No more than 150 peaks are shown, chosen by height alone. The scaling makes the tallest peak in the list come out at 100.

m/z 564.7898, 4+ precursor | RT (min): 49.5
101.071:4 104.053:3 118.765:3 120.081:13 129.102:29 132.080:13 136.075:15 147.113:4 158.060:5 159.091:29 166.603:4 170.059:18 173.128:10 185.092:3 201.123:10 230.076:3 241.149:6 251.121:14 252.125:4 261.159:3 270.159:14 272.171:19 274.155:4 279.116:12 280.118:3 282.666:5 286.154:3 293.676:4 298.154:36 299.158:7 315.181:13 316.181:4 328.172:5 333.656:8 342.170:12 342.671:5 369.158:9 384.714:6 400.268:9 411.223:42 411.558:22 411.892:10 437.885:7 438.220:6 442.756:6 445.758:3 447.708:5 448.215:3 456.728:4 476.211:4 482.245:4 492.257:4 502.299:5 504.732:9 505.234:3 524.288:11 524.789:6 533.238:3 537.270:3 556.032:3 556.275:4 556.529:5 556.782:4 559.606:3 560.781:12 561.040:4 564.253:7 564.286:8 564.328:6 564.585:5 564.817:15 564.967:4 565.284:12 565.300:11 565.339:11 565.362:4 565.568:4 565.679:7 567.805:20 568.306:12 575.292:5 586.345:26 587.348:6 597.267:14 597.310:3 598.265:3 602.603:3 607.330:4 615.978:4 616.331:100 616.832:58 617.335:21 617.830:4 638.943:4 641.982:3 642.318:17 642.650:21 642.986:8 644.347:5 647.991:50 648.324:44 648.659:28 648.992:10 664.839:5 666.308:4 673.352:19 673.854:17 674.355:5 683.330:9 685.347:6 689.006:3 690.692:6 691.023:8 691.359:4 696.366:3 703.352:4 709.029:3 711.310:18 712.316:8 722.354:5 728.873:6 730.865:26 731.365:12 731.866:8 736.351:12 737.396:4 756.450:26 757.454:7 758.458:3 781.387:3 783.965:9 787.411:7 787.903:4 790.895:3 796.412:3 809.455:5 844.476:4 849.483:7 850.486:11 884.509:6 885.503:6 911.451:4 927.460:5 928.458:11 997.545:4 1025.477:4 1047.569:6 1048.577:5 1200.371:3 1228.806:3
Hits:
- [+43.0058]-WKPPMIDNPSYQGIWKPR	99%
Elemental formula: C105H154N28O26S
Intensity explained: 46%
Order not shown by the fragments: W1-M5, G13-I14, P17-R18
Annotation: 101.071 imm(Q), 104.053 imm(M), 136.075 imm(Y), 159.091 imm(W), 185.092 int. PS, 230.076 int. DN, 272.171 y2, 293.676 y4(2+), 315.181 int. WK, 316.181 int. WK+i, 333.656 b5-NH3(2+), 342.170 b5(2+), 342.671 b5(2+)+i, 400.268 y3, 411.223 y10(3+), 411.558 y10(3+)+i, 411.892 y10(3+)+2i, 442.756 y7(2+), 447.708 b7-NH3(2+), 476.211 int. PSYQ, 504.732 b8-NH3(2+), 505.234 b8-NH3(2+)+i, 524.288 y8(2+), 524.789 y8(2+)+i, 533.238 int. PSYQG, 567.805 y9(2+), 568.306 y9(2+)+i, 586.345 y4, 587.348 y4+i, 607.330 y10-H2O(2+), 616.331 y10(2+), 616.832 y10(2+)+i, 617.335 y10(2+)+2i, 664.839 y11-NH3(2+), 666.308 b5-NH3, 673.352 y11(2+), 673.854 y11(2+)+i, 674.355 y11(2+)+2i, 683.330 b5, 722.354 y12-NH3(2+), 730.865 y12(2+), 731.365 y12(2+)+i, 731.866 y12(2+)+2i, 756.450 y6, 757.454 y6+i, 758.458 y6+2i, 787.411 y13(2+), 796.412 b6, 884.509 y7, 911.451 b7, 1025.477 b8, 1047.569 y8, 1048.577 y8+i

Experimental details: Sample from Homo sapiens. Conditions of this sample: clinical group: histologically normal; time: adult; material: lung; extract: SDS-PAGE gel protein fractionation; method: gel fractionation, LTQ Orbitrap Velos; fraction: 14. The protein sample was treated with trypsin for digestion. Fragmentation was carried out by HCD.